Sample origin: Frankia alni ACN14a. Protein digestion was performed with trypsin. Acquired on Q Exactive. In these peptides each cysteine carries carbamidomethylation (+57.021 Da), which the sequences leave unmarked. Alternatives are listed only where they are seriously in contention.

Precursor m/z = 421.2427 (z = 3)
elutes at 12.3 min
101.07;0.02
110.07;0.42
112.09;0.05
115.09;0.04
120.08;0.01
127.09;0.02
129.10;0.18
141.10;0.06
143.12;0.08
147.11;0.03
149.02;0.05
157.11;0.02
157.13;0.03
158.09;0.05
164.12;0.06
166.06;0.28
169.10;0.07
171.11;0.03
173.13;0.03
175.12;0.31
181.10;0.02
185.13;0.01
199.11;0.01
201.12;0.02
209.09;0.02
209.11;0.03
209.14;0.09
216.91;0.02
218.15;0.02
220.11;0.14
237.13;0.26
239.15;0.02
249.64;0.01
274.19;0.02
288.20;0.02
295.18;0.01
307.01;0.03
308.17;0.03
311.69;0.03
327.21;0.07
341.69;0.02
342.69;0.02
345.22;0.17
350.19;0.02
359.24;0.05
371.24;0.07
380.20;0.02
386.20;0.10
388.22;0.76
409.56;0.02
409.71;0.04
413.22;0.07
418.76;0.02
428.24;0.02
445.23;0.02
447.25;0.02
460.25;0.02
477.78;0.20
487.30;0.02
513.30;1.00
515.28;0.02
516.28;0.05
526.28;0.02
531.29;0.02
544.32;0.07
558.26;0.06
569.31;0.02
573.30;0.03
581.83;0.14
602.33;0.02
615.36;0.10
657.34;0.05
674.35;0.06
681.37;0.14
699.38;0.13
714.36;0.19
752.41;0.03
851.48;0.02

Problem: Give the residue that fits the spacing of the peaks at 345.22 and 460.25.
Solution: That is a gap of 115.03, so it matches aspartate (D) (residue mass 115.03).

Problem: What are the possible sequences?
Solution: VHAVRPAADAVR
Posterior probability: 99%

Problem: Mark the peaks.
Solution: 110.07 -> imm H; 112.09 -> imm R-NH3; 141.10 -> int PA-CO; 143.12 -> int AV-CO; 157.11 -> y1-H2O; 158.09 -> y1-NH3; 169.10 -> int PA; 171.11 -> int AV; 175.12 -> y1; 209.14 -> a2; 237.13 -> b2; 274.19 -> y2; 308.17 -> b3; 327.21 -> y3-H2O; 345.22 -> y3; 350.19 -> y7++; 388.22 -> y11+++; 428.24 -> y8++; 460.25 -> y4; 477.78 -> y9++; 513.30 -> y10++; 531.29 -> y5; 581.83 -> y11++; 602.33 -> y6; 681.37 -> y7-H2O; 699.38 -> y7